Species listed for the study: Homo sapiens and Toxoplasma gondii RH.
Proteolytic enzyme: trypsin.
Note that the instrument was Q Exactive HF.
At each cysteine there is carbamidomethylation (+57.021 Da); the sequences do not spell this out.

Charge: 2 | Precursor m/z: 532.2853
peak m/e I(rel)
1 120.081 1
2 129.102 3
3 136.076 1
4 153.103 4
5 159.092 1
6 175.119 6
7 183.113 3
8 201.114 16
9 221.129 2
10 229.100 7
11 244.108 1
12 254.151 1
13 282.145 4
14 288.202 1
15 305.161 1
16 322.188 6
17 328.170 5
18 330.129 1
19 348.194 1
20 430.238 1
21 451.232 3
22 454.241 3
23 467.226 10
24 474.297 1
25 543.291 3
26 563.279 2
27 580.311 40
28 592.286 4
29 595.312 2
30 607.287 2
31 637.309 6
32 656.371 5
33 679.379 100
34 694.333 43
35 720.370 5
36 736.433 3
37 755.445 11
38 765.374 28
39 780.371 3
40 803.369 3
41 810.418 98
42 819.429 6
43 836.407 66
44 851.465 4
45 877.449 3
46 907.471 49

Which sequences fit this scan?
GVPMVIYER
How sure: near certain, 99%
Next best: none

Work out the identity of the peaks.
mz,ion
175.119,y1
467.226,y3
580.311,y4
679.379,y5
810.418,y6
907.471,y7
454.241,y7++
254.151,b3
563.279,y4-NH3
282.145,y4-NH3++
129.102,a2
229.100,int. PM
328.170,int. VPM
136.076,Imm-Y